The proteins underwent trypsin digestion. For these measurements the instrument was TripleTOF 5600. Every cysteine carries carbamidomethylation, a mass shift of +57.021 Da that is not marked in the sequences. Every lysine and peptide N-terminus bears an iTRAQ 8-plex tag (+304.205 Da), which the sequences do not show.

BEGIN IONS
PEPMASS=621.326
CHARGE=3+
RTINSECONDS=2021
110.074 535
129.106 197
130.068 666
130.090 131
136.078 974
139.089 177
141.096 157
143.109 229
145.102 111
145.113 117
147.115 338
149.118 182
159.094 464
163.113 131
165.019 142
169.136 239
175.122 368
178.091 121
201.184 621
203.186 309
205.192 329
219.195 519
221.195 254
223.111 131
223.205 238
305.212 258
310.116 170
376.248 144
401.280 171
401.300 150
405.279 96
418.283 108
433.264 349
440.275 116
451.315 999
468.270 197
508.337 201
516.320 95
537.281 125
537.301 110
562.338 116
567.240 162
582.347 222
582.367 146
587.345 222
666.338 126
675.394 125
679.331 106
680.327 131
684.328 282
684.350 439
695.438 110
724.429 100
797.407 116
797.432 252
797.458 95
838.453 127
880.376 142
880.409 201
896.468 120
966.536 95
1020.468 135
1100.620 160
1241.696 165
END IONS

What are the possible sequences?
QMDSNWTLMK
Match confidence: 99%

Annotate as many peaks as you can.
imm(W) (159.094) | intact tag (305.212) | a_1 (405.279) | b_1 (433.264) | y_1 (451.315) | y_2 (582.347) | b_3 (679.331) | y_3 (695.438) | b_5 (880.409)

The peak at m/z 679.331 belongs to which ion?
For m/z 679.331, the assignment is b_3: the first 3 residues (QMD), charge 1+.

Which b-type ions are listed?
b1, b3 and b5.